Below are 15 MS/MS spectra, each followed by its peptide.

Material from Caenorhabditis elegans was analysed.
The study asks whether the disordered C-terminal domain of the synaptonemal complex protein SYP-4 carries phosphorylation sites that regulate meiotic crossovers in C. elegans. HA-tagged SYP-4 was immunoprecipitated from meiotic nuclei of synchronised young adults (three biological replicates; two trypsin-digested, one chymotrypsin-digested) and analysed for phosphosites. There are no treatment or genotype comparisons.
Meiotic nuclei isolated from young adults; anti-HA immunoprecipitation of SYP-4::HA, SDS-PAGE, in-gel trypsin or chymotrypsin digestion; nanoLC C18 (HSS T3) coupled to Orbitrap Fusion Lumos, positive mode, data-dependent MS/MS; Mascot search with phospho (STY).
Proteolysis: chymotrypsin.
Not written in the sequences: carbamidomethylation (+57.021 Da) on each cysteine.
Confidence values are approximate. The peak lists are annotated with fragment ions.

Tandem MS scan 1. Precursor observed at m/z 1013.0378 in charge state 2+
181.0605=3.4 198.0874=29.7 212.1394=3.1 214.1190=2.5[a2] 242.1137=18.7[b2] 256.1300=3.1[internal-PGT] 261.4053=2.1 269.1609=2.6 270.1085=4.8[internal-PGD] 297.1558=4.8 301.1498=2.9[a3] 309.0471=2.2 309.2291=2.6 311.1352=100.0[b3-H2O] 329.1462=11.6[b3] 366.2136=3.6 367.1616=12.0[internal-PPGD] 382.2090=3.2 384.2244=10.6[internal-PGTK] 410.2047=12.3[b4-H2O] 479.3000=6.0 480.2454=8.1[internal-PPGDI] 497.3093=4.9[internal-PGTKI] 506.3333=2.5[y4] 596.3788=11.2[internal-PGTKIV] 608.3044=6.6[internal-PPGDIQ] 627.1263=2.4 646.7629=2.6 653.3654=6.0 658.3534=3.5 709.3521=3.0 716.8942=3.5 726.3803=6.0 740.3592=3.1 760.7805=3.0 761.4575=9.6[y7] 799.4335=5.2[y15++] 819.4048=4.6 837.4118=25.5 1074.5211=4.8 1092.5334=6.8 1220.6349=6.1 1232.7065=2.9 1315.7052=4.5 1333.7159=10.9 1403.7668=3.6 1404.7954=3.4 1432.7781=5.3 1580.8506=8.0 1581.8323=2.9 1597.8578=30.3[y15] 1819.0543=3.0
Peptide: [Acetyl]-AQSVPPGDIQTQPGTKIVF
Confidence: 90%
Monoisotopic mass: 2024.0579 Da | Bonds covered: 5 of 18 | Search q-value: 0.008

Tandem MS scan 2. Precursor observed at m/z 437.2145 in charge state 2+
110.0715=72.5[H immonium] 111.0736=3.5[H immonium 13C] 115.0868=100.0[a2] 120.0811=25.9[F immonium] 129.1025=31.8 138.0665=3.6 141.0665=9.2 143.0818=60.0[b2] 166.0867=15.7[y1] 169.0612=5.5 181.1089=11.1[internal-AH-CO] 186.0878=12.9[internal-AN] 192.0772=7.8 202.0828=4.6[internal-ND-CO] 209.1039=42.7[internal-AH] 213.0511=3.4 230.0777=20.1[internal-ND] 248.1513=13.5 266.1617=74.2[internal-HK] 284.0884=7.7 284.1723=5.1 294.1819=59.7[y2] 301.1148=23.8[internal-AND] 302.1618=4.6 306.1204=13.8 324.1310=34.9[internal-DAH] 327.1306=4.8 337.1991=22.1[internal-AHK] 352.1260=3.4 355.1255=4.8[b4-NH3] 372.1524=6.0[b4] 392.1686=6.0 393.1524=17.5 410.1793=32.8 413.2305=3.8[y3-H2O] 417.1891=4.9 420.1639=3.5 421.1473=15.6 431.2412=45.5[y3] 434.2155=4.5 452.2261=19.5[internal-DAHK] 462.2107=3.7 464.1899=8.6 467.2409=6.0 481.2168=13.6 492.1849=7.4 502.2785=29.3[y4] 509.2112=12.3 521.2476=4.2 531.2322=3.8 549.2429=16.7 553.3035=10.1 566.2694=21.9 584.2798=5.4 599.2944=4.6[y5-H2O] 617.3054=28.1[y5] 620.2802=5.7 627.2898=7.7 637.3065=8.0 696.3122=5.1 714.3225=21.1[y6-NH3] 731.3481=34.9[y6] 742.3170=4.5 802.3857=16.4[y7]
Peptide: AANDAHKF
Confidence: 99%
Monoisotopic mass: 872.4141 Da | Bonds covered: 7 of 7 | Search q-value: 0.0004 | Source protein: Probable voltage-dependent anion-selective channel (vdac-1, Q21752)

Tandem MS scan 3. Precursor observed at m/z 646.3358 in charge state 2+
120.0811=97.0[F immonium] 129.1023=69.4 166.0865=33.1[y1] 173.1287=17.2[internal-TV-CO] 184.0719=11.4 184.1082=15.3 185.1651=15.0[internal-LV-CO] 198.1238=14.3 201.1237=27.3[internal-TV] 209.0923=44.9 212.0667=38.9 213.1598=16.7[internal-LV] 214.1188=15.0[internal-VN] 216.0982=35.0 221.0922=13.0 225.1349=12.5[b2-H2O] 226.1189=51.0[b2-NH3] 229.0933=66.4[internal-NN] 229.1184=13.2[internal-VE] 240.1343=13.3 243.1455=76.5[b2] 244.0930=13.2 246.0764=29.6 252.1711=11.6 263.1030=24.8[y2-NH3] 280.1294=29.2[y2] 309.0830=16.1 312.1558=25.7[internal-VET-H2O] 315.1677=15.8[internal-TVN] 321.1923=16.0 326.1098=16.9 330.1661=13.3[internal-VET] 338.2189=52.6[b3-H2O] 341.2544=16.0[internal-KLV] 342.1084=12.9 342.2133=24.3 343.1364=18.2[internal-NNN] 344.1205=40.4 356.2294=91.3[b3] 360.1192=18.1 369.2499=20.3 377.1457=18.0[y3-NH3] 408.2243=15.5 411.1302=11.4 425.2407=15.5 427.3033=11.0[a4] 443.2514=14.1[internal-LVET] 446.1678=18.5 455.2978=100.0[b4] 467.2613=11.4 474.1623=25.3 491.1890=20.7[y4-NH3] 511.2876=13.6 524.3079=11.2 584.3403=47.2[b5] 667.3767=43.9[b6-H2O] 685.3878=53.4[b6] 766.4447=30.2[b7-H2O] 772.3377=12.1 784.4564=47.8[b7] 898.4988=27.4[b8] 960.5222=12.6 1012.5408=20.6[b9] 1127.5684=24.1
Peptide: NKLVETVNNNF
Confidence: 99%
Monoisotopic mass: 1290.6568 Da | Bonds covered: 9 of 10 | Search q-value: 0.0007 | Source protein: Large ribosomal subunit protein eL8 (rpl-7A, Q966C6)

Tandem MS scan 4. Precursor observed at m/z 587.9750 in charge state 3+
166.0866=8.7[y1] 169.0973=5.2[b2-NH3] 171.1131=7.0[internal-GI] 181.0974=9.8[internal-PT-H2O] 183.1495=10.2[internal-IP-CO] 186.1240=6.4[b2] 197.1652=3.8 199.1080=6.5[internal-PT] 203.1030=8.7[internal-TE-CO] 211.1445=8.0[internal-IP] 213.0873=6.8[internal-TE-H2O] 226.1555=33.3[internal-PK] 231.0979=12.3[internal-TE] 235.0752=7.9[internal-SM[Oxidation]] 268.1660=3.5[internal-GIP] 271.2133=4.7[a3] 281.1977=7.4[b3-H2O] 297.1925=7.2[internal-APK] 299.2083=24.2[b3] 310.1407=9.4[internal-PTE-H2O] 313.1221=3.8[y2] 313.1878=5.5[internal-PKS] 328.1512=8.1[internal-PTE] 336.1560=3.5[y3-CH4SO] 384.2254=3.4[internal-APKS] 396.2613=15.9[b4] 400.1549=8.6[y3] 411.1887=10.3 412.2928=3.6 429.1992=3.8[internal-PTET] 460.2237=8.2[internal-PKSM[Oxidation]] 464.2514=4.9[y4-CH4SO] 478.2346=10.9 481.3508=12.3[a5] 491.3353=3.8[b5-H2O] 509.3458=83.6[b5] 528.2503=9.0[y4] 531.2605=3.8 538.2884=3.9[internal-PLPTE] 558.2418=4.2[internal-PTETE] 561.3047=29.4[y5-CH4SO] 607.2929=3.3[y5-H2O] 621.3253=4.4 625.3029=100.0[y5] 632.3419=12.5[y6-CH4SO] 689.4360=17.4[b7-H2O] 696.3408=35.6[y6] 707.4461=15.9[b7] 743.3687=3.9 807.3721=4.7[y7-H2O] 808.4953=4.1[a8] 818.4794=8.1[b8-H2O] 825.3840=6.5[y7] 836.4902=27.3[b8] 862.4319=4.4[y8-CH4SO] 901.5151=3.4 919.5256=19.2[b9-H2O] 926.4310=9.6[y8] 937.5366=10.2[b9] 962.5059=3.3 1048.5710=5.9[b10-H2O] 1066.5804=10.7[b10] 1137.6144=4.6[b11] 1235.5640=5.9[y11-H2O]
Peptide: KGIPLPTETEAPKSM[Oxidation]F
Confidence: 99%
Monoisotopic mass: 1760.9019 Da | Bonds covered: 13 of 15 | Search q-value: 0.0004 | Source protein: ATP synthase F(0) complex subunit B1, mitochondrial (asb-1, Q20053)

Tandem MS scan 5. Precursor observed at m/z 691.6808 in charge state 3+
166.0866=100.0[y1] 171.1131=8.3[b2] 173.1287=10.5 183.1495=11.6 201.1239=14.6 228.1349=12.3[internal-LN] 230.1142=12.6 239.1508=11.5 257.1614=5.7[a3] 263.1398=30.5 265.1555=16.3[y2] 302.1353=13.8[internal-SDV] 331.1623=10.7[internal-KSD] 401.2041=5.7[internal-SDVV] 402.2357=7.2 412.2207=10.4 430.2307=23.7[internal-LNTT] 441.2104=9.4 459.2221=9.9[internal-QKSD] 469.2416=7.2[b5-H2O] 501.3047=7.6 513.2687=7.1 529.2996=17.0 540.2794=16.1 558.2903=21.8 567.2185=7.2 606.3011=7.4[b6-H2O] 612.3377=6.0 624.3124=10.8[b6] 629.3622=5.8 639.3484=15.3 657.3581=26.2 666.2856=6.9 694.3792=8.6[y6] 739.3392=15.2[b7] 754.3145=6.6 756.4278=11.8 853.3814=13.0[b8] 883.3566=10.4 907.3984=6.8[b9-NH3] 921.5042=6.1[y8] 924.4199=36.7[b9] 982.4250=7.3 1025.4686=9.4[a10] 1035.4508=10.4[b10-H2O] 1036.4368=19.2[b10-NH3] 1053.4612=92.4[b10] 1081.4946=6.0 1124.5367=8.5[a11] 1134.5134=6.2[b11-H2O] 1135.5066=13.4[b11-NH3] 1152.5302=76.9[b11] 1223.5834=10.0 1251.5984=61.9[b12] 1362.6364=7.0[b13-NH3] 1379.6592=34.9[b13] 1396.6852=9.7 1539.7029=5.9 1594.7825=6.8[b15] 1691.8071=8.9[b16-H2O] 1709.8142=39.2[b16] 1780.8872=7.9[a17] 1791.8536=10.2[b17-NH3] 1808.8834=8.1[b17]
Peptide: GLNTTHDNAEVVQKSDVVF
Confidence: 99%
Monoisotopic mass: 2072.0174 Da | Bonds covered: 13 of 18 | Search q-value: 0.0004 | Source protein: Pyrroline-5-carboxylate reductase (pycr-1, Q21544)

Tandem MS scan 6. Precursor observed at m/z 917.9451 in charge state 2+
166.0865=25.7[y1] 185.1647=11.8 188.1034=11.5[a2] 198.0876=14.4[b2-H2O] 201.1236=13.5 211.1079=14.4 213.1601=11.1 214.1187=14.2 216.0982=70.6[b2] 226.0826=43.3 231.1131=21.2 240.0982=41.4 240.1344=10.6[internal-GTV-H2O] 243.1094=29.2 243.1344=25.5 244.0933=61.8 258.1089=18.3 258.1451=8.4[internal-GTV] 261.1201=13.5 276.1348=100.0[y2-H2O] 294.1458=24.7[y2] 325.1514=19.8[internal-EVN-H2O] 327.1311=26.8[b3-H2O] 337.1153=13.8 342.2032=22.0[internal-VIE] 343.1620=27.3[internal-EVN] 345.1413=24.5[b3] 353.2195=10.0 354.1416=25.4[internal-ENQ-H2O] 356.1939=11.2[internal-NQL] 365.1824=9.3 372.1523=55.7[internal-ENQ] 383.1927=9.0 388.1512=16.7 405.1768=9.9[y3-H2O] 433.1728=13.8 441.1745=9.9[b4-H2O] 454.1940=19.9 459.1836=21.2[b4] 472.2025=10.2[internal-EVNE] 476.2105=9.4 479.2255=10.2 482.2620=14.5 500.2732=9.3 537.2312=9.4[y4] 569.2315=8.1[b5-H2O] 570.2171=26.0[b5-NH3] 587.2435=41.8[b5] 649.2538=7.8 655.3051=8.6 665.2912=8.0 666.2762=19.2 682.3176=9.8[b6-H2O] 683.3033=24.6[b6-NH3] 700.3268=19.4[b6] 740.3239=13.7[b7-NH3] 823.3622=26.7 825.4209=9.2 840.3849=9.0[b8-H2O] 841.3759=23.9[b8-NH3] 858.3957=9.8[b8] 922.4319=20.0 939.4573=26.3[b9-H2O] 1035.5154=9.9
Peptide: NTENQLGTVIEVNEQF
Confidence: 99%
Monoisotopic mass: 1833.8745 Da | Bonds covered: 9 of 15 | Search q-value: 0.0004 | Source protein: Probable voltage-dependent anion-selective channel (vdac-1, Q21752)

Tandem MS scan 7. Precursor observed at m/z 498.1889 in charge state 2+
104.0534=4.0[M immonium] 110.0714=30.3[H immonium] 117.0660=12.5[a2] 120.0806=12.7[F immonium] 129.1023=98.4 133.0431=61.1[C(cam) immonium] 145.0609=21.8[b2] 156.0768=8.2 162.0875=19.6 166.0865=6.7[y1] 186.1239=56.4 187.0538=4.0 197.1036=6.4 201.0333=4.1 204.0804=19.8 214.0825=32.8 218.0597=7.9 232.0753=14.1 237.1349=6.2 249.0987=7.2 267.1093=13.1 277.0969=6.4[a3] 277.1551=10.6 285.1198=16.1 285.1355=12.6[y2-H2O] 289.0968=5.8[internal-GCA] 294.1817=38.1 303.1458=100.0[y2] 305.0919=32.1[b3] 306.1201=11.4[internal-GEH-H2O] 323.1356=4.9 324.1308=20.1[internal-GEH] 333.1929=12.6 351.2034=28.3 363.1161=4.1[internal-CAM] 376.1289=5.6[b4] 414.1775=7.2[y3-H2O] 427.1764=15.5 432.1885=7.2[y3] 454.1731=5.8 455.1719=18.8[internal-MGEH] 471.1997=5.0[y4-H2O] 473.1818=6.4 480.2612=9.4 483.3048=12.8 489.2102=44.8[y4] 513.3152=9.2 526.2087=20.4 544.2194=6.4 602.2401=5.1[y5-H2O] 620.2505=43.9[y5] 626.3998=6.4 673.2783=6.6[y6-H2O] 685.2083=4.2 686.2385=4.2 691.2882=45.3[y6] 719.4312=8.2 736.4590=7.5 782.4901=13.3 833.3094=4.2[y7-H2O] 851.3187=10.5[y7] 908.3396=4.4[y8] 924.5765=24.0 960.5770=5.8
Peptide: SGCAMGEHF
Confidence: 99%
Monoisotopic mass: 994.3637 Da | Bonds covered: 8 of 8 | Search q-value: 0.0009 | Source protein: ATP synthase subunit alpha, mitochondrial (atp-1, Q9XXK1)

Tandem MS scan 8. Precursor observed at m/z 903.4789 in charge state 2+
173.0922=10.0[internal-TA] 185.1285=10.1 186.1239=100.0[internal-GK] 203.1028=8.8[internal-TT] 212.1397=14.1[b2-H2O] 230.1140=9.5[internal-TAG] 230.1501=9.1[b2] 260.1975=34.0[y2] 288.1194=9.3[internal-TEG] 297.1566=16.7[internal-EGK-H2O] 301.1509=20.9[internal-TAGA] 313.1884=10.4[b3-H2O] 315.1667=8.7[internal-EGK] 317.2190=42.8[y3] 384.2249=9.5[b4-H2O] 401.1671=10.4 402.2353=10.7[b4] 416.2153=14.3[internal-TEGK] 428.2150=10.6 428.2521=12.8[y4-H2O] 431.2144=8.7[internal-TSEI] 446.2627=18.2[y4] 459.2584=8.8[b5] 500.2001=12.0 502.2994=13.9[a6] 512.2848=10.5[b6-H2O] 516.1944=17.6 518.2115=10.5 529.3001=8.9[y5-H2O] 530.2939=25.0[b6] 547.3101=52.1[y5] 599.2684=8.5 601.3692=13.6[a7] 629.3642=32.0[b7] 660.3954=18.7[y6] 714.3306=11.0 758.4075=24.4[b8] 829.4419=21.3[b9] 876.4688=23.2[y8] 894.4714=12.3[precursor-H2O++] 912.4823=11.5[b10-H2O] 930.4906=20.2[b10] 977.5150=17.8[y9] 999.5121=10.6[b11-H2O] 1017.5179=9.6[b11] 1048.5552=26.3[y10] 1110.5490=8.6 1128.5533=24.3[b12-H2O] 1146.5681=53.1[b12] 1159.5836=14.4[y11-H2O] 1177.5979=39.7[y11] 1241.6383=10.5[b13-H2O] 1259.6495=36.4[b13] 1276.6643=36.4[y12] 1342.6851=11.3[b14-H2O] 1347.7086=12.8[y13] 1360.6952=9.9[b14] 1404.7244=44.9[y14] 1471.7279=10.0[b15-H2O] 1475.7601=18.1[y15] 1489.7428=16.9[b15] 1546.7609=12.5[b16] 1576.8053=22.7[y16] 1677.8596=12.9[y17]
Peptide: KTTAGAVEATSEITEGKL
Confidence: 99%
Monoisotopic mass: 1804.9418 Da | Bonds covered: 16 of 17 | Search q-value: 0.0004 | Source protein: Nop domain-containing protein (nol-58, O45012)

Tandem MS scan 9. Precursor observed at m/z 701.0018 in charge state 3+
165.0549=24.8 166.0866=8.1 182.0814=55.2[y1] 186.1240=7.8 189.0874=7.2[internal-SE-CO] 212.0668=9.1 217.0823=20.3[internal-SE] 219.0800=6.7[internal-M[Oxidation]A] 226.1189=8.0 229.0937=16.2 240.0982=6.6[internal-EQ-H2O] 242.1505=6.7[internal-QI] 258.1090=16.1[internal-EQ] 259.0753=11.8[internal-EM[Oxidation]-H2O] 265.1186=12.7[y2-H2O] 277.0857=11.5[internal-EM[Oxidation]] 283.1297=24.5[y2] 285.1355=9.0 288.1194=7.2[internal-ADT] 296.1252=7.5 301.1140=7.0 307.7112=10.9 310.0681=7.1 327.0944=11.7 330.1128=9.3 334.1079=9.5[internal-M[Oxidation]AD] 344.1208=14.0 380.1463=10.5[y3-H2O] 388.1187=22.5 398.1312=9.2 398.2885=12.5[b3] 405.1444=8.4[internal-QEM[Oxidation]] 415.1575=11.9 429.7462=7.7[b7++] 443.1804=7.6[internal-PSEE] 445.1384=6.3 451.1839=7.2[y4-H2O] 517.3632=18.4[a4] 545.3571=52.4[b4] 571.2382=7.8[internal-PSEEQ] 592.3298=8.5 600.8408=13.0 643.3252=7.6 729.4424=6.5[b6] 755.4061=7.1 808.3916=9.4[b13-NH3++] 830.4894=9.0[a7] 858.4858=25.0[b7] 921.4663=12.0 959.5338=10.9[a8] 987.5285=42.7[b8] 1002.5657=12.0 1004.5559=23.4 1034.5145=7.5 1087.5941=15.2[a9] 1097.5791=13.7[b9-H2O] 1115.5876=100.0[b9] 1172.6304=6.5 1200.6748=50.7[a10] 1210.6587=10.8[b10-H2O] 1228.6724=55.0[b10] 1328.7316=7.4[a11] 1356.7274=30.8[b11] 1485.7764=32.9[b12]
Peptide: RKLFPSEEQIQEM[Oxidation]ADTY
Confidence: 99%
Monoisotopic mass: 2099.9834 Da | Bonds covered: 11 of 16 | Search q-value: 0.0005 | Source protein: Ribosomal RNA-processing protein 7 homolog (ZC434.4, Q23314)

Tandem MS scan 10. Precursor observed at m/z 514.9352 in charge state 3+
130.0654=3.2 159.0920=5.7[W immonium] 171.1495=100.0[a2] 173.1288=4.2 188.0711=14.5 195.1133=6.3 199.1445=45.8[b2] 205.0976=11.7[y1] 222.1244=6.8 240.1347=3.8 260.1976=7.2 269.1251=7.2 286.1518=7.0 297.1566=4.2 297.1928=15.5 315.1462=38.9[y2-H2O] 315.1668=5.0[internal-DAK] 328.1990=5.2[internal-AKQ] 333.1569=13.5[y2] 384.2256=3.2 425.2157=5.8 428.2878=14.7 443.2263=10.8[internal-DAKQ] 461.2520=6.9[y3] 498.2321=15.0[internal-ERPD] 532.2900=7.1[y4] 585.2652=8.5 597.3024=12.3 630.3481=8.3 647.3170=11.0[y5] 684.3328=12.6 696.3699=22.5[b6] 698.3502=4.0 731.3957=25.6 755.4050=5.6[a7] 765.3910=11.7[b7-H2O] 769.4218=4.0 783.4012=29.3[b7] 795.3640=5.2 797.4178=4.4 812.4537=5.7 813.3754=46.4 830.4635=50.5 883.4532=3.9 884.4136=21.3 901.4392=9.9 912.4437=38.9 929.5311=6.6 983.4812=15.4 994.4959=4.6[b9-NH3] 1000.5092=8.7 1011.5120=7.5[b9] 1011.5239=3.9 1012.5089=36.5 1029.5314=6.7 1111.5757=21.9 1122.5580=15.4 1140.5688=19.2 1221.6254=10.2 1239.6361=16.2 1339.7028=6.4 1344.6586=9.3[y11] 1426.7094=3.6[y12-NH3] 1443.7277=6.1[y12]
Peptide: VVERPDSIDAKQW
Confidence: 99%
Monoisotopic mass: 1541.7838 Da | Bonds covered: 9 of 12 | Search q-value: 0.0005

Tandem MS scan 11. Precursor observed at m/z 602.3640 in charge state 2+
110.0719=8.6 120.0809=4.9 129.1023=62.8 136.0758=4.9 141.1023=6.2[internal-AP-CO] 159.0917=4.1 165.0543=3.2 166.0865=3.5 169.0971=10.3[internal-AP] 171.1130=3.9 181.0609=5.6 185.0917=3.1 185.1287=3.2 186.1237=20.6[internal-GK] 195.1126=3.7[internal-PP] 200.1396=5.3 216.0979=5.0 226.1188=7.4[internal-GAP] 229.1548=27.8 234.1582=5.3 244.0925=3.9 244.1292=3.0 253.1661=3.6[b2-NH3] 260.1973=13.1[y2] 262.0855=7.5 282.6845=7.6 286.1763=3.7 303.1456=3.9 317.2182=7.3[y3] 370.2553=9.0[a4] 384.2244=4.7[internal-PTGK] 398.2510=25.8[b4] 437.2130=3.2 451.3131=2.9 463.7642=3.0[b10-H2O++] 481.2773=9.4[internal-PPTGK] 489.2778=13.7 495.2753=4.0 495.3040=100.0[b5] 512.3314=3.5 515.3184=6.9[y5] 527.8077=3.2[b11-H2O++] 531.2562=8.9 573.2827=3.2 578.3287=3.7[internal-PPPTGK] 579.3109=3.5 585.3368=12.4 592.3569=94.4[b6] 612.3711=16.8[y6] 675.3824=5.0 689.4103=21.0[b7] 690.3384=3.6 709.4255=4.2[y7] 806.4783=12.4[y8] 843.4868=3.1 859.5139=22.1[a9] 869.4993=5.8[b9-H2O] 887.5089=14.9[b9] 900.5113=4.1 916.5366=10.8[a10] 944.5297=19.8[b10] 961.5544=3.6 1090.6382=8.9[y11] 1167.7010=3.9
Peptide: LRGAPPPPTGKL
Confidence: 99%
Monoisotopic mass: 1202.7135 Da | Bonds covered: 7 of 11 | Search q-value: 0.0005 | Source protein: Transmembrane protein 120 homolog (tmem-120, O76687)

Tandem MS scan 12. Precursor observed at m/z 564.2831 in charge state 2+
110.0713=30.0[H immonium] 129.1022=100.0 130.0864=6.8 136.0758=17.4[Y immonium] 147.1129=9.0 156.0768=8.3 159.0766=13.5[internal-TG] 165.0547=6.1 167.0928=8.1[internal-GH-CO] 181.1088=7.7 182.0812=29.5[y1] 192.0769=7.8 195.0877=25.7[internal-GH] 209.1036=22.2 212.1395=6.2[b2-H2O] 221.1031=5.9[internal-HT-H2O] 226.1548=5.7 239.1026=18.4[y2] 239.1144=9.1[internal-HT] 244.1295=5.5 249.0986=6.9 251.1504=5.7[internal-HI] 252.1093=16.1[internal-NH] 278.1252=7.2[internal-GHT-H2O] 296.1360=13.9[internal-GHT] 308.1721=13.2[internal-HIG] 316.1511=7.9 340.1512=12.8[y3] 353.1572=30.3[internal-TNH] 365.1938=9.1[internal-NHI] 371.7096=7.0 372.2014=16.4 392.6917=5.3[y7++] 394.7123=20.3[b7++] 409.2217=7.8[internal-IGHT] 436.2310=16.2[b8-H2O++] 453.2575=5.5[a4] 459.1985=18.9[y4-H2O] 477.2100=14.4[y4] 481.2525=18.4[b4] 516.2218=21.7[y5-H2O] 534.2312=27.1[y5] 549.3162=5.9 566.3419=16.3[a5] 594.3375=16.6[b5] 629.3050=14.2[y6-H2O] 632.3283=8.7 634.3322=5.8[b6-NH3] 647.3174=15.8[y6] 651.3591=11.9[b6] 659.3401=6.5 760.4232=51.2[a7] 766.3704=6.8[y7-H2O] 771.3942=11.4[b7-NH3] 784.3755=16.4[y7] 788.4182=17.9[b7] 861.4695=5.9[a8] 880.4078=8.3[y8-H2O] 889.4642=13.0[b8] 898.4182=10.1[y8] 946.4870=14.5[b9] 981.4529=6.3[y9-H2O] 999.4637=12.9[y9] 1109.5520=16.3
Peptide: KTNHIGHTGY
Confidence: 99%
Monoisotopic mass: 1126.5520 Da | Bonds covered: 9 of 9 | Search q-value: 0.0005 | Source protein: Small ribosomal subunit protein RACK1 (rack-1, Q21215)

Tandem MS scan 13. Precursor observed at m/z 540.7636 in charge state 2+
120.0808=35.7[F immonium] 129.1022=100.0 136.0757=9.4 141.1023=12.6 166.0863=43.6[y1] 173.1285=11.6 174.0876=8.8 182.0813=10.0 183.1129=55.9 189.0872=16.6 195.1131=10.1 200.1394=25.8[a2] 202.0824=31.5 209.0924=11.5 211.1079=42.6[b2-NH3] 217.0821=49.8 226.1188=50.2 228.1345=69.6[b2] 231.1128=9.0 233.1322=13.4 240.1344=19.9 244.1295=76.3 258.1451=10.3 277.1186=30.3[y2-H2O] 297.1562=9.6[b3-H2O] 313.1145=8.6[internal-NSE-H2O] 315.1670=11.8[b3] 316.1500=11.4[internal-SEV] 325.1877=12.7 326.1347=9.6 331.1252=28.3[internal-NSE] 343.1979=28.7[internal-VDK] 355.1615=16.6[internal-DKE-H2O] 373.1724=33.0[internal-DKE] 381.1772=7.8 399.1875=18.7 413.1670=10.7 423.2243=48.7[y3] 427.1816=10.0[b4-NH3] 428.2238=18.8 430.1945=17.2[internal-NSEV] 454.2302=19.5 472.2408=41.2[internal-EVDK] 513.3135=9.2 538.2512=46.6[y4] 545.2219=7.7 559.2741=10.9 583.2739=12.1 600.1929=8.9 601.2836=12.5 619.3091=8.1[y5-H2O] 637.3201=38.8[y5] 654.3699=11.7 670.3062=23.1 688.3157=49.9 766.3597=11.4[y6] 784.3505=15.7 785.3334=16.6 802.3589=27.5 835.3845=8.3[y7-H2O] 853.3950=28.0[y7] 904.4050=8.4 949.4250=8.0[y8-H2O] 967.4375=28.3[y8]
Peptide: INSEVDKEF
Confidence: 99%
Monoisotopic mass: 1079.5135 Da | Bonds covered: 7 of 8 | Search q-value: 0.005 | Source protein: ATP synthase F(0) complex subunit B2, mitochondrial (asb-2, Q19126)

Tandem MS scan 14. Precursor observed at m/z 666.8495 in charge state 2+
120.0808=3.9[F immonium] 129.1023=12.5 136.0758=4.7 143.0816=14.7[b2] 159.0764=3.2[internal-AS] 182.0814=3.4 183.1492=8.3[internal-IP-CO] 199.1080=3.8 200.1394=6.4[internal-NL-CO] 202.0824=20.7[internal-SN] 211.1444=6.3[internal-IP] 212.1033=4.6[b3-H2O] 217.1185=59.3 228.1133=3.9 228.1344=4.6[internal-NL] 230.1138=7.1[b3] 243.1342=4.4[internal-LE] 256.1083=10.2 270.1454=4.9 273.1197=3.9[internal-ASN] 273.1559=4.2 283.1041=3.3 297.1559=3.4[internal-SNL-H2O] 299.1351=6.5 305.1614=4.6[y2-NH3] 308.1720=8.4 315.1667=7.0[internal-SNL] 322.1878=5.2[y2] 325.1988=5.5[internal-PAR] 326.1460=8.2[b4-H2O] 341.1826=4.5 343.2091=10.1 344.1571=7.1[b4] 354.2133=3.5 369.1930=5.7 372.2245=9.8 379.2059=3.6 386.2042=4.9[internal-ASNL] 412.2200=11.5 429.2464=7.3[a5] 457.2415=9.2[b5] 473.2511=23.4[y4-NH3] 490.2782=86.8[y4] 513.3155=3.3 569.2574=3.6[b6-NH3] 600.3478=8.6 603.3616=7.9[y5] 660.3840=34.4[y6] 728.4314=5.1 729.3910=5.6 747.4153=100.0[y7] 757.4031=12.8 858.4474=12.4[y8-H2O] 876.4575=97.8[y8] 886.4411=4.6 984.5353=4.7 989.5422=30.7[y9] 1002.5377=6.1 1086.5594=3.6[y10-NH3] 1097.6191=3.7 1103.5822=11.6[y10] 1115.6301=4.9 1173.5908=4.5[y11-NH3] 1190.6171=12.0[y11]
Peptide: AASNLESGIPARF
Confidence: 99%
Monoisotopic mass: 1331.6834 Da | Bonds covered: 9 of 12 | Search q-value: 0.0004

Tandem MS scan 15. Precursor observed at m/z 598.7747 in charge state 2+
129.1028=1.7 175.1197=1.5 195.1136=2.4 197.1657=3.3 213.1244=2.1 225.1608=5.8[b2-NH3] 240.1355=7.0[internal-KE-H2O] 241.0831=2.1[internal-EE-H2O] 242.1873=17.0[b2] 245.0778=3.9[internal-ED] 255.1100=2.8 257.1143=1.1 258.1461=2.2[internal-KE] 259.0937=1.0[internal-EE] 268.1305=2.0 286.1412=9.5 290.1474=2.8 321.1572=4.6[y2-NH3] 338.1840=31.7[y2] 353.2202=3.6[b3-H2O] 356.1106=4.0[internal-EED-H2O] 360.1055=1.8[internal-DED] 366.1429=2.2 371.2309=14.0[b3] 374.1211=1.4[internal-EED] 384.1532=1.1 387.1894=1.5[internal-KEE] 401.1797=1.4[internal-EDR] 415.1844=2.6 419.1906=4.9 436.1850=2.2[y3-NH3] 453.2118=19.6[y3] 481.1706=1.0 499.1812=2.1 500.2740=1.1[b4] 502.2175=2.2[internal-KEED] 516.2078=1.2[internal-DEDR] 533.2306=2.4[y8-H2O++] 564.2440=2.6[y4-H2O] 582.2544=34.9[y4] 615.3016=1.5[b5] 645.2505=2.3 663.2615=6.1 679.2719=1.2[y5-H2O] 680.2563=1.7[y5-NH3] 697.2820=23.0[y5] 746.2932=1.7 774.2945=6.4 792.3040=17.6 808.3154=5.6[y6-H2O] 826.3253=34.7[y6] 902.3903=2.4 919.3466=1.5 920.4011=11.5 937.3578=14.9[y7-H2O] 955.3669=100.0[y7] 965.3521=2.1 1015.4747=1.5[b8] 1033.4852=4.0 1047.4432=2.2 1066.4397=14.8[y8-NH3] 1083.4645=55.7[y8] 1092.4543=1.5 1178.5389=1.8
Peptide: LKEEDEDRY
Confidence: 99%
Monoisotopic mass: 1195.5357 Da | Bonds covered: 8 of 8 | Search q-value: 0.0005 | Source protein: Large ribosomal subunit protein uL18 (rpl-5, P49405)